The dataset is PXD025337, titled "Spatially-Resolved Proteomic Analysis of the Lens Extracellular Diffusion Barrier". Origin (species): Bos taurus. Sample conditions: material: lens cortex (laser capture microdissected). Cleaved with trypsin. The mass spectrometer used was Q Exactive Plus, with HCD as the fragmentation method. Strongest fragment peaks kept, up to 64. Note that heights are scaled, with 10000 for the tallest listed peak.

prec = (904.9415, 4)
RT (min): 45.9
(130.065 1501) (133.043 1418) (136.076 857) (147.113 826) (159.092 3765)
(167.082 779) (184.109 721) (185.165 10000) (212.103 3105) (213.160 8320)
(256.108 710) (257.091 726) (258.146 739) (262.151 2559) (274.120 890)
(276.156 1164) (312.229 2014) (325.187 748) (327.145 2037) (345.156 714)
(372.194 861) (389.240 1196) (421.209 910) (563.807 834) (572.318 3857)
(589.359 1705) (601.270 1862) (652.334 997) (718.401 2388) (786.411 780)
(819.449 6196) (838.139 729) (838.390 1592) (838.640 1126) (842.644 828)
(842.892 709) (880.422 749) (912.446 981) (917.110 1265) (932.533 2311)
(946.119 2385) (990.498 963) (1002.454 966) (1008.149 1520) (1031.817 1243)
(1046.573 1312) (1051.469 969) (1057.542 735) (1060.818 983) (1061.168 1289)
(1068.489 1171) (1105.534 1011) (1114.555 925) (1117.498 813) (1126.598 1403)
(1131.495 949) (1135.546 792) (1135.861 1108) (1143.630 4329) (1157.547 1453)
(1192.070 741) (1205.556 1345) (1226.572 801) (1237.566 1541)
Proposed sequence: VIVYEM[Oxidation]ENFQGKRC[Carbamidomethyl]ELTAEC[Carbamidomethyl]PNLTESLLEK
Probability correct: 90%
Chemical formula: C155H250N40O53S3
Monoisotopic mass: 3615.7259 Da
Backbone bonds with an ion: 13 of 29
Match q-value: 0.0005
Source protein: Beta-crystallin B3 (CRYBB3, P19141)
Protein positions: 26-55
Taxon: Bos taurus
Fragment annotation:
185.165	a2
213.160	b2
819.449	y7
1143.630	y10
572.318	y10^2+
212.103	PN internal
718.401	y6
932.533	y8
312.229	b3
589.359	y5
1237.566	b20^2+
1157.547	b19^2+
133.043	C(cam) immonium
1126.598	y10-17
1046.573	y9
389.240	y3
276.156	y2
652.334	y11^2+
136.076	Y immonium
563.807	y10-17^2+
147.113	y1
1135.546	y28^3+
880.422	b7
325.187	PNL internal
258.146	y2-18
184.109	PN-28 internal